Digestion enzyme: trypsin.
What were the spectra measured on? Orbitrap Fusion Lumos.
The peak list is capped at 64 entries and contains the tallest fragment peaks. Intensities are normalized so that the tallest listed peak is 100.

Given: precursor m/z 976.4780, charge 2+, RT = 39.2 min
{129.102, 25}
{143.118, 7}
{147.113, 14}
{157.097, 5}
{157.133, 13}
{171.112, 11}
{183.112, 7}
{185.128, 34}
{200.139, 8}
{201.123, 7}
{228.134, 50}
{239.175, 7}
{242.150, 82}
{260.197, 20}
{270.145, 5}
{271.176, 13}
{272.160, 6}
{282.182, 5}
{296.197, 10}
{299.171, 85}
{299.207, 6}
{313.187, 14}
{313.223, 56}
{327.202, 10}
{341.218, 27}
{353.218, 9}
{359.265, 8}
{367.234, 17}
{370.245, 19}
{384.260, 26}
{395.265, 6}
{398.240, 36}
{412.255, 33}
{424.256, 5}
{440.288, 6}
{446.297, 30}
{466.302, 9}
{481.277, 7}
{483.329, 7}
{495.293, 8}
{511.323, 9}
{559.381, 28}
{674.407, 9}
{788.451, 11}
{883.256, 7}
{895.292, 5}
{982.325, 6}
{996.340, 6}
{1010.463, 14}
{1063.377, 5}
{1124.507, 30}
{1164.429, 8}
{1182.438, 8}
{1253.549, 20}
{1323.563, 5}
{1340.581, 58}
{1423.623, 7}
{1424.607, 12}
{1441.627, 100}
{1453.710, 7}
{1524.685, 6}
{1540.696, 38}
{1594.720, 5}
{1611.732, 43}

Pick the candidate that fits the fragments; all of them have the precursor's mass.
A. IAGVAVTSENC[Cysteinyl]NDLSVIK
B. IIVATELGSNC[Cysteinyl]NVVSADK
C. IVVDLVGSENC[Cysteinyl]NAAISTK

Best fit: A

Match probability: 0.90
Fragment matches: 129.102 y1-H2O; 143.118 VA-CO internal; 147.113 y1; 157.097 GV internal; 157.133 a2; 171.112 VA internal; 183.112 VT-H2O internal; 185.128 b2; 201.123 VT internal; 228.134 AGV internal; 242.150 b3; 260.197 y2; 272.160 AVT internal; 299.171 AGVA internal; 313.223 a4; 327.202 GVAV internal; 341.218 b4; 359.265 y3; 384.260 a5; 412.255 b5; 446.297 y4; 483.329 a6; 511.323 b6; 559.381 y5; 674.407 y6; 788.451 y7; 1010.463 y8; 1124.507 y9; 1253.549 y10; 1323.563 y11-NH3; 1340.581 y11; 1423.623 y12-H2O; 1424.607 y12-NH3; 1441.627 y12; 1540.696 y13; 1594.720 y14-NH3; 1611.732 y14